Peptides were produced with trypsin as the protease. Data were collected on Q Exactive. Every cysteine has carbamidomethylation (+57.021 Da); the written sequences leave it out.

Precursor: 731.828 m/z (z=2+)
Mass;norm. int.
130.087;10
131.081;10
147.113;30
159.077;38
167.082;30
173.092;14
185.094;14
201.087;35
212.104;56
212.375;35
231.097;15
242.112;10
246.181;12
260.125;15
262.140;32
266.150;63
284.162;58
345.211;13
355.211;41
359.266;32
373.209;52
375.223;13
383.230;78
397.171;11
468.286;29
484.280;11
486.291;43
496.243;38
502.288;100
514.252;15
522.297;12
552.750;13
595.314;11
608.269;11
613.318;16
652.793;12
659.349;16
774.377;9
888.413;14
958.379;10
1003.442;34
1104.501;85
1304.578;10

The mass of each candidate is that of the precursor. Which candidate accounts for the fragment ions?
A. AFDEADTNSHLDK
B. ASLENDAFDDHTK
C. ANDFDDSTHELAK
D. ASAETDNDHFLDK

D (ASAETDNDHFLDK).

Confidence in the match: 99%
Annotation: 130.087 -> y1-NH3 | 131.081 -> a2 | 147.113 -> y1 | 159.077 -> b2 | 212.104 -> b3-H2O | 262.140 -> y2 | 375.223 -> y3 | 522.297 -> y4 | 552.750 -> y9^2 | 608.269 -> y10-H2O^2 | 652.793 -> y11^2 | 659.349 -> y5 | 774.377 -> y6 | 888.413 -> y7 | 1003.442 -> y8 | 1104.501 -> y9 | 1304.578 -> y11